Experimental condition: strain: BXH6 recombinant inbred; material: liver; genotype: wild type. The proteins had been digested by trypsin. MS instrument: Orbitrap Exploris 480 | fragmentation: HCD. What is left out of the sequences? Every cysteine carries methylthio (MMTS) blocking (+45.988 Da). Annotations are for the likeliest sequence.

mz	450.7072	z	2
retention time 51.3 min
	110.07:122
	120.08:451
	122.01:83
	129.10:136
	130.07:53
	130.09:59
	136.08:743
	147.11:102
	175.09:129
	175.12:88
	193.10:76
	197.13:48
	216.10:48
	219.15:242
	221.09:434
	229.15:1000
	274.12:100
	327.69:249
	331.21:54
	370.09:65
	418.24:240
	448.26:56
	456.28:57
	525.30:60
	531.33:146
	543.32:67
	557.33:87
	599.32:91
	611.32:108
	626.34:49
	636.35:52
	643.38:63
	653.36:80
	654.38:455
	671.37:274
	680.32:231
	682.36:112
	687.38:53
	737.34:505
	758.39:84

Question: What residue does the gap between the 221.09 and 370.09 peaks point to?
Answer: The gap is 149.00, which matches cysteine (C) with methylthio (MMTS) blocking, residue mass 149.00.

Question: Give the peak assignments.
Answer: 136.08 immonium Y; 175.12 y_1; 193.10 a_2; 221.09 b_2; 331.21 y_3; 370.09 b_3; 418.24 y_4; 531.33 y_5; 680.32 y_6; 737.34 y_7

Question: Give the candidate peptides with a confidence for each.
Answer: YGCLSGVR - confident

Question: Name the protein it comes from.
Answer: Protein RCC2 (Rcc2, F1LVV4), residues 140 to 147.

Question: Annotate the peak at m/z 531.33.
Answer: m/z 531.33 is assigned as y_5, that is, the last 5 residues (LSGVR), charge 1+.

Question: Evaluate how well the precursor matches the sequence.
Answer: Error in ppm: +0.6 (calculated m/z 450.7069).